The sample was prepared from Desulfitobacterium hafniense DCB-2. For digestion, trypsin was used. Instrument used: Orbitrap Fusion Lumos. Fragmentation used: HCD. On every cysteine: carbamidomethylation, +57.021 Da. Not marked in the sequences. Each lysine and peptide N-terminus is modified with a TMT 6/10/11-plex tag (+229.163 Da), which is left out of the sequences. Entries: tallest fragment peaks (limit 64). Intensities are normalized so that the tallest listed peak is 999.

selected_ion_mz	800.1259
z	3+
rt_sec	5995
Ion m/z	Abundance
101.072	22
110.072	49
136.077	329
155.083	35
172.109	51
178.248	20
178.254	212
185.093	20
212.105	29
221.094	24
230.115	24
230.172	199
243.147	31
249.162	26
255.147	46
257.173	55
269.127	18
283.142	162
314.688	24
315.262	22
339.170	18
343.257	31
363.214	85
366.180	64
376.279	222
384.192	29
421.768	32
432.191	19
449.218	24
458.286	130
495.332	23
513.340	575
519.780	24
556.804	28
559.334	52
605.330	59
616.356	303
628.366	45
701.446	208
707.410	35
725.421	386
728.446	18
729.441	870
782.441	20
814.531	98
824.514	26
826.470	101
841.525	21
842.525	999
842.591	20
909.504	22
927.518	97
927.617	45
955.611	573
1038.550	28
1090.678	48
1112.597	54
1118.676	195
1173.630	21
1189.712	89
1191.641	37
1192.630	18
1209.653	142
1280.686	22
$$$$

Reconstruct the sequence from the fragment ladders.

The precursor's neutral mass is 2397.356 Da, given m/z 800.1259 and charge 3+.

Take water plus a proton (19.018) as the start and read the y series from the C-terminus:
y1 376.279: +357.261 = K(+229.16)
y2 513.340: +137.061 = H
y3 628.366: +115.026 = D
y4 725.421: +97.055 = P
y5 826.470: +101.049 = T
y6 927.518: +101.048 = T
y8 1112.597: +185.079 = tentatively A + N, or G + Q, order unknown
y9 1209.653: +97.056 = P
y10 1280.686: +71.033 = A
Gap from the last y ion to MH+: 1117.68 = a gap that this step does not resolve

b ladder as read from the N-terminus, with a proton (1.007) as the base:
b1 343.257: +342.250 = L/I with the terminal +229.16
b2 458.286: +115.029 = D
b3 559.334: +101.048 = T
b4 616.356: +57.022 = G
b5 729.441: +113.085 = L/I
b6 842.525: +113.084 = L/I
b7 955.611: +113.086 = L/I
b8 1118.676: +163.065 = Y
b9 1189.712: +71.036 = A

So far the sequence reads LDTGLLLYAP[gap 185.079]TTPDHK, with masses in place of the unread parts. L stands for leucine or isoleucine, which have the same mass.

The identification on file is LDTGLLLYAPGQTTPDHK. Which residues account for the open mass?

The gap of 185.079 is GQ, calculated 185.080.
Whole peptide: calculated 2397.331 Da, measured 2397.356.

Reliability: 0.99
Marked peaks: 842.525 [b6]; 729.441 [b5]; 513.340 [y2]; 955.611 [b7]; 725.421 [y4]; 136.077 [imm Y]; 616.356 [b4]; 376.279 [y1]; 701.446 [a5]; 230.172 [cleaved tag]; 1118.676 [b8]; 283.142 [internal PGQ]; 1209.653 [y9]; 458.286 [b2]; 826.470 [y5]; 814.531 [a6]; 927.518 [y6]; 1189.712 [b9]; 363.214 [y4++]; 605.330 [y9++]; 257.173 [y2++]; 1112.597 [y8]; 559.334 [b3]; 110.072 [imm H]; 1090.678 [a8]; 628.366 [y3]; 927.617 [a7]; 1191.641 [y9-H2O]; 707.410 [y4-H2O]; 155.083 [internal PG]; 343.257 [b1]; 384.192 [internal PGQT]; 212.105 [internal QT-H2O]; 556.804 [y8++]; 1038.550 [y7-NH3]; 824.514 [b6-H2O]; 230.115 [internal QT]; 314.688 [y3++]; 519.780 [y7-NH3++]; 495.332 [y2-H2O]; 101.072 [imm Q]; 909.504 [y6-H2O]; 1280.686 [y10]; 315.262 [a1]; 1192.630 [y9-NH3]